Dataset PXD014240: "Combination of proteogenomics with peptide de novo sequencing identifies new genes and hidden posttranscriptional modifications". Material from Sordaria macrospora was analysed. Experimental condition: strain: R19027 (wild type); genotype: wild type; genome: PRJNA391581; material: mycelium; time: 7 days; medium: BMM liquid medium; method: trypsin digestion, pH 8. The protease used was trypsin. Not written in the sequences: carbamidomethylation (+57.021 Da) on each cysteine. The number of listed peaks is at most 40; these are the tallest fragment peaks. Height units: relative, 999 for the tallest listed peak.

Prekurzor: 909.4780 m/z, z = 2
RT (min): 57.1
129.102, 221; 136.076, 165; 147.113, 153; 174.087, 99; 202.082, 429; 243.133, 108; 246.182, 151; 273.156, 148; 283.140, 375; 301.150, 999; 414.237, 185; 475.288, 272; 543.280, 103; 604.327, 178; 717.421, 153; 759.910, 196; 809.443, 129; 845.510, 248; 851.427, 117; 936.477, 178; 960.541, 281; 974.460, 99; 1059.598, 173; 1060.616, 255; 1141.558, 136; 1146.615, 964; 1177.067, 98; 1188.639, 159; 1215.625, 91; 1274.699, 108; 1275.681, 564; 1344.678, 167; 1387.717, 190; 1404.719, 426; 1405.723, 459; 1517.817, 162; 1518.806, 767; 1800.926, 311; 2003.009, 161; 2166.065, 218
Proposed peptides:
- NSVLESEVDKLETQVK, high, 99%
PTMs: none | From protein: Tropomyosin (SMACR_07536, A0A8S9A0W7) | Residues: 50-65 | Precursor neutral mass: 1816.941 Da | Order not fixed by the main ion series: N1-S2, T13-Q14
Annotated peaks:
y1: 147.113
y2: 246.182
y4: 475.288
y5: 604.327
y6: 717.421
y7: 845.510
y8: 960.541
y9: 1059.598
y10: 1188.639
y11: 1275.681
y12: 1404.719
y13: 1517.817
b2: 202.082
b3: 301.150
b4: 414.237
b5: 543.280
y1-H2O: 129.102
y12-NH3: 1387.717
b3-H2O: 283.140
a2: 174.087
a3: 273.156
internal LE: 243.133
y12 M+1: 1405.723